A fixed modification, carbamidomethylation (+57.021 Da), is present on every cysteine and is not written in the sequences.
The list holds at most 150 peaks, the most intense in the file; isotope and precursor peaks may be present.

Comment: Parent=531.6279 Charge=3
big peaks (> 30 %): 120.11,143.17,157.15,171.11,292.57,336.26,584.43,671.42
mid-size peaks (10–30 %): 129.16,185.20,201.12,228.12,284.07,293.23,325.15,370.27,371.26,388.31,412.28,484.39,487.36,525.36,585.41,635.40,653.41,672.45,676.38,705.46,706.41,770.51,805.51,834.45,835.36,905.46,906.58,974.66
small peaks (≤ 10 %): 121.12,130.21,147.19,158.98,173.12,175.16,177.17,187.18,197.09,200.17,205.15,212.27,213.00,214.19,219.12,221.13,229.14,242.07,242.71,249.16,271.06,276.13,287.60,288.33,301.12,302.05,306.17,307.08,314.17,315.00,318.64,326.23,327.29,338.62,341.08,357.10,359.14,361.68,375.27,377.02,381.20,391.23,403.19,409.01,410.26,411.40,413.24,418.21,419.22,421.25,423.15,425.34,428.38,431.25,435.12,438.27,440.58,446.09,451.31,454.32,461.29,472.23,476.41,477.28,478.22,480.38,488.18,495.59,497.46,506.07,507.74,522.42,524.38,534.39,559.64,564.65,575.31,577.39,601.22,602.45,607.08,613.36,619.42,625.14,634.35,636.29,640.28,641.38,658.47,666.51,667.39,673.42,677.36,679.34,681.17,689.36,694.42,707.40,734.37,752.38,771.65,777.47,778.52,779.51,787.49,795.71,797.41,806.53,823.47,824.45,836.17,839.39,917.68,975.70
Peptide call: AVAETFGFVSPVQIK (almost certain, 99%)
Mods: none | Calculated monoisotopic mass: 1591.8610 Da | Mass error: +0.5 ppm | Cleavages seen: 11 of 14 | Neutral mass: 1591.862 Da
Assigned peaks:
120.11 → imm(F)
129.16 → y1-H2O
143.17 → a2
147.19 → y1
171.11 → b2
214.19 → a3
336.26 → y6^2
370.27 → y3-H2O
371.26 → b4
388.31 → y3
412.28 → b8^2
472.23 → b5
487.36 → y4
488.18 → y4 isotope
584.43 → y5
585.41 → y5 isotope
619.42 → b6
653.41 → y6-H2O
671.42 → y6
672.45 → y6 isotope
676.38 → b7 or y12^2
770.51 → y7
771.65 → y7 isotope
823.47 → b8
824.45 → b8 isotope
917.68 → y8
974.66 → y9
975.70 → y9 isotope

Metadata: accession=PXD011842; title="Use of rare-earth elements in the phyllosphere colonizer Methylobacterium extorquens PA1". The sample was prepared from Methylorubrum extorquens PA1. Conditions of this sample: strain: PA1; material: bacterial cells. Enzyme: trypsin. MS instrument: Orbitrap Fusion | fragmentation: HCD. Low-resolution MS/MS; allow 0.5 m/z on fragment masses.